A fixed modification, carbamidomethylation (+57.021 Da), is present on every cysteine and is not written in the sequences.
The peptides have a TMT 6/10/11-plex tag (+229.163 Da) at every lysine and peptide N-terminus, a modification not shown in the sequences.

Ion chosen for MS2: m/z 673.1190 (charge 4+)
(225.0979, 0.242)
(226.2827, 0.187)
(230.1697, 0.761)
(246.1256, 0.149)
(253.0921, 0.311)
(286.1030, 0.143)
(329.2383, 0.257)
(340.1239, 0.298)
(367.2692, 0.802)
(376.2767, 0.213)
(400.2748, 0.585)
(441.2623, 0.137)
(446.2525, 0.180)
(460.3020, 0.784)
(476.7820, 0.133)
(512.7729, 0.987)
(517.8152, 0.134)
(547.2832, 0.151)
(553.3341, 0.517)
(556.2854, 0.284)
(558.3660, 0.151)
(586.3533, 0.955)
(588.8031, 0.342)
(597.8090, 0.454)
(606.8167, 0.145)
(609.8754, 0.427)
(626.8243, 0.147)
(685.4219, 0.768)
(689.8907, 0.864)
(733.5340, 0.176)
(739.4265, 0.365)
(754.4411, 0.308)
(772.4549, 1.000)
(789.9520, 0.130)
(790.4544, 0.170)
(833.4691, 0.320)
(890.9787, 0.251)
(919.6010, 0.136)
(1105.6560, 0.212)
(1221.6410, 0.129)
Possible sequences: {"VAWVSHDSTVCLADADKK": "confident, 99%"}
Precursor error: -1.7 ppm
Share of listed intensity explained: 91%
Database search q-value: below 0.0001
From protein: Actin-related protein 2/3 complex subunit 1B (ARPC1B, O15143)
Protein positions: 217-234
Residues the ladder does not order: A15-D16
Annotation: internal SH 225.0979, intact tag 230.1697, internal HD 253.0921, b_1 329.2383, internal SHD 340.1239, y_2++ 367.2692, y_1 376.2767, b_2 400.2748, b_6-H2O++ 446.2525, y_4++ 460.3020, b_7++ 512.7729, y_5++ 517.8152, b_8-H2O++ 547.2832, y_6++ 553.3341, b_8++ 556.2854, a_3 558.3660, b_3 586.3533, b_9-H2O++ 597.8090, b_9++ 606.8167, y_7++ 609.8754, b_4 685.4219, y_8++ 689.8907, y_2 733.5340, y_9++ 739.4265, b_5-H2O 754.4411, b_5 772.4549, y_10++ 789.9520, y_10++ M+1 790.4544, y_11++ 833.4691, y_12++ 890.9787, y_4 919.6010, y_6 1105.6560

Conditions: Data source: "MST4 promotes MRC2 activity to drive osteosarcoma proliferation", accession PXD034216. The specimen is from Homo sapiens. Conditions of this sample: strain: SaOS-2; material: osteosarcoma cells; tmt mix: MST4 overexpression and empty vector control, three replicates each. Enzyme used for proteolysis: trypsin. The fragmentation method was HCD, and the measurements were made on Orbitrap Fusion.